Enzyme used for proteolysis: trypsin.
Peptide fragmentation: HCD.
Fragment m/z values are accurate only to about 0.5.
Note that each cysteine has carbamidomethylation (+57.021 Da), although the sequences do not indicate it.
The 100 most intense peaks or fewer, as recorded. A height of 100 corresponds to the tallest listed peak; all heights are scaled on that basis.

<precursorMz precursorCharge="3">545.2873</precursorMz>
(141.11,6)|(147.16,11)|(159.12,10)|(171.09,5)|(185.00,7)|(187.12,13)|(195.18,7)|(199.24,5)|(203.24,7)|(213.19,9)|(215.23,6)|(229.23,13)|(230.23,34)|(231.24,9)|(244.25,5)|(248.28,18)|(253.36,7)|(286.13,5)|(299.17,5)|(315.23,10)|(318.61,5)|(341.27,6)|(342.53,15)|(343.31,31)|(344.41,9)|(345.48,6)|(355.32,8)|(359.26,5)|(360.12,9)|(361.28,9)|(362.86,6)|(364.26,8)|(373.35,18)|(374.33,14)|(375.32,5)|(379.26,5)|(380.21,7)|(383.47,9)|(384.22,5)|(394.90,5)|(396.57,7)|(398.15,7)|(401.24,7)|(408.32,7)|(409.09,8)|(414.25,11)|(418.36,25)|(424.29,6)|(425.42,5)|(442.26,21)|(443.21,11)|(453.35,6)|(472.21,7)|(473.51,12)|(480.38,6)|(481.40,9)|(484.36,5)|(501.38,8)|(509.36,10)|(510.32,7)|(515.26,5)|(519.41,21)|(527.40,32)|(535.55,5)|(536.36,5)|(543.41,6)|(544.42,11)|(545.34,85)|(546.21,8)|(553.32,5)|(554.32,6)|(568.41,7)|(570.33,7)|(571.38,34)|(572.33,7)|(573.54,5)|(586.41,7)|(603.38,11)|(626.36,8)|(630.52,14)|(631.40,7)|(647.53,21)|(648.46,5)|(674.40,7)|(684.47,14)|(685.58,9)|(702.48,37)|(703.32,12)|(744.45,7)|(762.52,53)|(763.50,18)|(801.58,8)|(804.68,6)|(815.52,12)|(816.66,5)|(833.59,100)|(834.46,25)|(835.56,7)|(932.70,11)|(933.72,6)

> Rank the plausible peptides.
TQLVEMVADQTGLTK (99%)

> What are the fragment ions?
  147.16 y1
  213.19 b2-NH3
  230.23 b2
  248.28 y2
  343.31 b3
  361.28 y3
  418.36 y4
  442.26 b4
  501.38 y5-H2O
  519.41 y5
  571.38 b5
  572.33 b5 iso1
  647.53 y6
  648.46 y6 iso1
  684.47 b6-H2O
  702.48 b6
  703.32 b6 iso1
  762.52 y7
  763.50 y7 iso1
  801.58 b7
  815.52 y8-H2O
  816.66 y8-H2O iso1
  833.59 y8
  834.46 y8 iso1
  932.70 y9
  933.72 y9 iso1